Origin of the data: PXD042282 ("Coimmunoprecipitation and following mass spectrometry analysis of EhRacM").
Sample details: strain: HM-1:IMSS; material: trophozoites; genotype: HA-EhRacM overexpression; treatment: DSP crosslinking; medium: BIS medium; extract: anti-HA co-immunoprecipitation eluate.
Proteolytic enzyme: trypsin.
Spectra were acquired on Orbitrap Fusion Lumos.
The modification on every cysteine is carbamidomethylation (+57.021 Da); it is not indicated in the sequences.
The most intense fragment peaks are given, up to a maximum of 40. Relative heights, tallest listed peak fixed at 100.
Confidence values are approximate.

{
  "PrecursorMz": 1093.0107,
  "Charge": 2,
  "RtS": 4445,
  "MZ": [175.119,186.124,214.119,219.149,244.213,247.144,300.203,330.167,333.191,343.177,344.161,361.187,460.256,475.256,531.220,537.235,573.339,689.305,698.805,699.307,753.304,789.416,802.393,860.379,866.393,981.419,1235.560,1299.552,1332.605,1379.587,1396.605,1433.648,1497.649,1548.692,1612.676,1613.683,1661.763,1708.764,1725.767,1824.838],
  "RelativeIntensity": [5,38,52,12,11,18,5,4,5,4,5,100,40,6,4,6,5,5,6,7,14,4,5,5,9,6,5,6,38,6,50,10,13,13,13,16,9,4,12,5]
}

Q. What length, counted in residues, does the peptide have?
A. The peptide has 19 residues.

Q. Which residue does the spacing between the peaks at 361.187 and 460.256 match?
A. The observed gap, 99.069, agrees with the residue mass of valine (V), 99.068.

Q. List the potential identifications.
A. NVFVIDTPGFNDLSEM[+15.9949]NEK [firm]

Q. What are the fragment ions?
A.
537.24  y4
753.30  y6
866.39  y7
981.42  y8
1299.55  y11
1396.61  y12
698.81  y12^2+
1497.65  y13
1612.68  y14
1725.77  y15
1824.84  y16
214.12  b2
361.19  b3
460.26  b4
573.34  b5
789.42  b7
802.39  y7-CH4SO
1235.56  y11-CH4SO
1332.61  y12-CH4SO
1379.59  y12-NH3
1433.65  y13-CH4SO
1548.69  y14-CH4SO
1661.76  y15-CH4SO
343.18  b3-H2O
344.16  b3-NH3
186.12  a2
333.19  a3
219.15  int VF-CO
247.14  int VF
330.17  int IDT
475.26  int FVID
531.22  int PGFND
699.31  y12^2+ isotope
1613.68  y14 isotope